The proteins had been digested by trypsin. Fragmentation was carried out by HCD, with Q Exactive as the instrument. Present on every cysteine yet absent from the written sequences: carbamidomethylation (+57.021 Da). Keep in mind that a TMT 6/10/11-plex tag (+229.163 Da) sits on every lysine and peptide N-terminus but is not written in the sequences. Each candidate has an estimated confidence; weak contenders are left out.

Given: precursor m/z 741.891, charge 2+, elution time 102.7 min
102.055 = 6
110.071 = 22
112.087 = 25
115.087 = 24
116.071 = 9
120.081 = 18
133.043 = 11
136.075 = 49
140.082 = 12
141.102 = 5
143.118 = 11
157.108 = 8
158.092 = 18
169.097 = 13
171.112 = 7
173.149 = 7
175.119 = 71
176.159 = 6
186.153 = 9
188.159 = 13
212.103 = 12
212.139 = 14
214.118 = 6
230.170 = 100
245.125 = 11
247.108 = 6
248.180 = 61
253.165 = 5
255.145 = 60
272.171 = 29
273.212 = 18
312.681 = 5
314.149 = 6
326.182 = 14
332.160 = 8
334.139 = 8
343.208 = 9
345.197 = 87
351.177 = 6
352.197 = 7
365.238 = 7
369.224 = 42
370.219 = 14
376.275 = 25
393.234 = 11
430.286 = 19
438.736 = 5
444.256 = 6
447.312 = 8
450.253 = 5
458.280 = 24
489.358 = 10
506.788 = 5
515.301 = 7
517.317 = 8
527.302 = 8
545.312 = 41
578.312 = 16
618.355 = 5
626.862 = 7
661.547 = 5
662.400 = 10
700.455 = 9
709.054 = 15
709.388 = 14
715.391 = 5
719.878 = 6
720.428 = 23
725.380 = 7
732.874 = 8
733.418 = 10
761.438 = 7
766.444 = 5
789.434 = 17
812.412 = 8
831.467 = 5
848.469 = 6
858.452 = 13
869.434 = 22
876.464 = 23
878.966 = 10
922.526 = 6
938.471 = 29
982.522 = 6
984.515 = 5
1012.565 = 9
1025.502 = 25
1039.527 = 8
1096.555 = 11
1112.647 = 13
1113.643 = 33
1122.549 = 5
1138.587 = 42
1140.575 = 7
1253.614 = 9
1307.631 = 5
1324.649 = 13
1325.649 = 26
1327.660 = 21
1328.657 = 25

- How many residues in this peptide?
  Number of residues: 11.

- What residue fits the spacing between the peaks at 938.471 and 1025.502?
  They sit 87.031 apart, and that matches serine (S) (residue mass 87.032).

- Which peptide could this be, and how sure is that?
  * DISPFSYTAPR - confident, 99%

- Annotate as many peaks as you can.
  - 230.170: tag ion
- 345.197: b1
- 175.119: y1
- 255.145: y2-17
- 136.075: imm(Y)
- 1138.587: y10
- 545.312: b3
- 938.471: y8
- 272.171: y2
- 112.087: imm(R-17)
- 1025.502: y9
- 458.280: b2
- 876.464: b6
- 430.286: a2
- 158.092: y1-17
- 120.081: imm(F)
- 789.434: b5
- 326.182: y3-17
- 858.452: b6-18
- 343.208: y3
- 527.302: b3-18
- 1039.527: b7
- 332.160: internal SPF
- 157.108: y1-18
- 517.317: a3
- 1140.575: b8
- 761.438: a5
- 314.149: internal SPF-18
- 848.469: a6
- 444.256: y4

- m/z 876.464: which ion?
  m/z 876.464 is assigned as b6, that is, the first 6 residues (DISPFS), charge 1+.

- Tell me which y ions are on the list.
  y1, y2, y3, y4, y8, y9 and y10.

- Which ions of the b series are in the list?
  b1, b2, b3, b5, b6, b7 and b8.

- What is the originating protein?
  Integrin beta-5 (Itgb5, O70309), residues 186 to 196.